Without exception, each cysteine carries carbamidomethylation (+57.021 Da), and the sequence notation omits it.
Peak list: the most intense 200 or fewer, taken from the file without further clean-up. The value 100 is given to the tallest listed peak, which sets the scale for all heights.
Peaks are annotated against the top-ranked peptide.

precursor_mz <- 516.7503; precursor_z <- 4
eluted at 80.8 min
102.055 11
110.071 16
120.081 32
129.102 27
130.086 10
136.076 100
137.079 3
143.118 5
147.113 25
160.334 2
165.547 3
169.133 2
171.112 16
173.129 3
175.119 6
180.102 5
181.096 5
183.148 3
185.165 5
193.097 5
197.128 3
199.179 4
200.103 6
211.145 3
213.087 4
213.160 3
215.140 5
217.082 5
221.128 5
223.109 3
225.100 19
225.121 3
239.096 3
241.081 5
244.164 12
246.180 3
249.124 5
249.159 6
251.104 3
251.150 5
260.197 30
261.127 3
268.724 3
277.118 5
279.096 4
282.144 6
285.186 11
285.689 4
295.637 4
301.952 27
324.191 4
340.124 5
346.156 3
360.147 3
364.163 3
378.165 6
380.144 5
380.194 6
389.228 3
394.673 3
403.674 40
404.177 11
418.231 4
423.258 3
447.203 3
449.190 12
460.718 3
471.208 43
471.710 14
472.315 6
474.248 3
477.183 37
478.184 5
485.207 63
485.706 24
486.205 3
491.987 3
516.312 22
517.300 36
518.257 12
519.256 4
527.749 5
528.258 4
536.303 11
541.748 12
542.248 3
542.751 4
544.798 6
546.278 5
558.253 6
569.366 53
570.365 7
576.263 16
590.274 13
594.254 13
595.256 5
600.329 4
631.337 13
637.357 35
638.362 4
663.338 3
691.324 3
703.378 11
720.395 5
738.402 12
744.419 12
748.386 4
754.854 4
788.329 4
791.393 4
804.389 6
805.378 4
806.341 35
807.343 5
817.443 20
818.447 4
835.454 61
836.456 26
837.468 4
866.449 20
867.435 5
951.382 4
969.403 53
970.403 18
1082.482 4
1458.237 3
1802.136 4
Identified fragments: [(147.113, "y1+"), (260.197, "y2+"), (536.303, "y4+"), (637.357, "y5+"), (738.402, "y6+"), (835.454, "y7+"), (418.231, "y7++"), (225.100, "b2+"), (340.124, "b3+"), (477.183, "b4+"), (239.096, "b4++"), (590.274, "b5+"), (295.637, "b5++"), (691.324, "b6+"), (346.156, "b6++"), (806.341, "b7+"), (403.674, "b7++"), (969.403, "b8+"), (485.207, "b8++"), (1082.482, "b9+"), (541.748, "b9++"), (129.102, "y1-H2O+"), (130.086, "y1-NH3+"), (720.395, "y6-H2O+"), (817.443, "y7-H2O+"), (788.329, "b7-H2O+"), (394.673, "b7-H2O++"), (951.382, "b8-H2O+"), (449.190, "a4+"), (197.128, "int IT-H2O"), (215.140, "int IT"), (217.082, "int TD"), (221.128, "int TF-CO"), (249.124, "int TF"), (251.104, "int DY-CO"), (251.150, "int HI"), (261.127, "int IM[Oxidation]"), (277.118, "int FE"), (279.096, "int DY"), (378.165, "int TFE"), (380.144, "int TDY"), (576.263, "int PTTFE"), (102.055, "immonium E"), (110.071, "immonium H"), (120.081, "immonium F"), (136.076, "immonium Y"), (137.079, "immonium Y isotope"), (404.177, "b7++ isotope"), (478.184, "b4+ isotope"), (485.706, "b8++ isotope"), (486.205, "b8++ 2nd isotope"), (542.248, "b9++ isotope"), (542.751, "b9++ 2nd isotope"), (638.362, "y5+ isotope"), (807.343, "b7+ isotope"), (818.447, "y7-H2O+ isotope"), (836.456, "y7+ isotope"), (970.403, "b8+ isotope")]
First choice: SHDHITDYIM[Oxidation]PTTFELK, 99%
Elemental formula: C92H138N22O30S
Calculated monoisotopic mass: 2062.9670 Da
Share of listed intensity explained: 63%
Cleavages seen: 14 of 16
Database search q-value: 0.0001
Precursor neutral mass: 2062.972 Da

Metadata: In terms of species, the sample is from Arabidopsis thaliana. Tissues homogenized, trypsin digested; full proteome fractionated by hydrophilic strong anion exchange (24 fractions), phosphopeptides IMAC-enriched and basic RP fractionated; native SEC (Superose 6, 80 fractions); DDA on Q Exactive HF. Sample details: strain: Columbia-0; genotype: wild type. Protein cleavage by trypsin. Run on Q Exactive HF, fragmented with HCD.